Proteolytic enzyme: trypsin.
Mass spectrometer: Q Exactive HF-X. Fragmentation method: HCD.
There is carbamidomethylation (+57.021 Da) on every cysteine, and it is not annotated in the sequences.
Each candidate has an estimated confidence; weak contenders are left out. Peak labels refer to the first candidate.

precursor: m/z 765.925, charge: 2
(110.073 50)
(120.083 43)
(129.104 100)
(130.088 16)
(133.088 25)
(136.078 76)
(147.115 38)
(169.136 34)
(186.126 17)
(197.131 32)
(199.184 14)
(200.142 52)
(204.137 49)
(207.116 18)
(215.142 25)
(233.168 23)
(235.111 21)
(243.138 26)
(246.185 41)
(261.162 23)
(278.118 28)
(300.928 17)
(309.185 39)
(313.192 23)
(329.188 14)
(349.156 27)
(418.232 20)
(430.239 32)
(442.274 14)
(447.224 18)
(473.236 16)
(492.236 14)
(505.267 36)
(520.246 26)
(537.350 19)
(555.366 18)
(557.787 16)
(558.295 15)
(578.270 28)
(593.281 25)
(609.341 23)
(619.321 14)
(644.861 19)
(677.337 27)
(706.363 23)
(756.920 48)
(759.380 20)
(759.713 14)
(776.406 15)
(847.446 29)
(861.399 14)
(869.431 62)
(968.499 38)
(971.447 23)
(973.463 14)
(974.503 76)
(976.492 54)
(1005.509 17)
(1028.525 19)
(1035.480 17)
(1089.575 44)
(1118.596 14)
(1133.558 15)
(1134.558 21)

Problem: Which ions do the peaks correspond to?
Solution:
- 147.12: y1+ +K
- 204.14: y2+ +G
- 447.22: y4+ +NE
- 578.27: y5+ +M
- 677.34: y6+ +V
- 776.41: y7+ +V
- 847.45: y8+ +A
- 976.49: y9+ +E
- 1089.58: y10+ +L
- 609.34: y11++ +K
- 644.86: y12++ +A
- 243.14: b2+ +EL
- 442.27: b4+ +AK
- 555.37: b5+ +L
- 129.10: y1-H2O+
- 130.09: y1-NH3+
- 186.13: y2-H2O+
- 759.38: y7-NH3+
- 537.35: b5-H2O+
- 215.14: a2+
- 756.92: precursor-H2O++

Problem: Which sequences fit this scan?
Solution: ELAKLEAVVMNEGK 0.99

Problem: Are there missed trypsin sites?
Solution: 1: after K4.

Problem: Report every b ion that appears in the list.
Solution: b2, b4 and b5.

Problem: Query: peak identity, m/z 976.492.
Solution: For m/z 976.492, the assignment is y9+: the last 9 residues (EAVVMNEGK), charge 1+.

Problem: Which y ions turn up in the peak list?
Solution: y1, y2, y4, y5, y6, y7, y8, y9, y10, y11 and y12.